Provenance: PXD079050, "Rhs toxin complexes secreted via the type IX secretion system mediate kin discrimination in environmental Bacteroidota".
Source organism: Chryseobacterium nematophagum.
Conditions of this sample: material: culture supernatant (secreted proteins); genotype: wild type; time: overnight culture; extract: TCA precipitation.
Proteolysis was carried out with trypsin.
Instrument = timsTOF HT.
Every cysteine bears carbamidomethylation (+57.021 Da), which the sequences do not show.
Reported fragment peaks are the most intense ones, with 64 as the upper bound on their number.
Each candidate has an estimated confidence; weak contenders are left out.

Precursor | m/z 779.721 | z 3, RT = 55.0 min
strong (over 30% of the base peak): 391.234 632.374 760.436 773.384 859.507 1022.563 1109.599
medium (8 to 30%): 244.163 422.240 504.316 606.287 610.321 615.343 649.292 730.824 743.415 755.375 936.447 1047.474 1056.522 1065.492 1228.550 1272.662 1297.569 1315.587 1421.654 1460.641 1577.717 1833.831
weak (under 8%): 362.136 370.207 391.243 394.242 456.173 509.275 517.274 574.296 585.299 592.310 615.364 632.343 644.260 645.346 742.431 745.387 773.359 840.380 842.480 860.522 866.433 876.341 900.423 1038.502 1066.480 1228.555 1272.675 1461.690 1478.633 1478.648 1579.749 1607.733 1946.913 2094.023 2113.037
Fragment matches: 760.436 y6; 859.507 y7; 1109.599 y9; 391.234 y3; 632.374 y5; 773.384 b8; 1022.563 y8; 1065.492 b10; 1315.587 b12; 422.240 b5; 936.447 b9; 1833.831 b16; 1228.550 b11; 504.316 y4; 743.415 y6-NH3; 1272.662 y10; 1297.569 b12-H2O; 1460.641 b13-H2O; 610.321 b7; 244.163 y2; 755.375 b8-H2O; 1047.474 b10-H2O; 615.343 y5-NH3; 1056.522 y17^2; 1577.717 b14; 1478.648 b13; 509.275 b6; 1946.913 b17; 370.207 QQI internal; 745.387 a8; 456.173 YYE internal; 592.310 b7-H2O; 517.274 QQIF internal; 842.480 y7-NH3
Rank 1: GPAPVSTYYEYSYVQQIFPK
P(correct): 0.99
Elemental formula: C112H157N23O32 | Theoretical neutral mass: 2336.1365 Da | Cleavages seen: 15 of 19 | Neutral mass: 2336.141 Da | Stretches of unproven order: G1-A3, P4-V5, P19-K20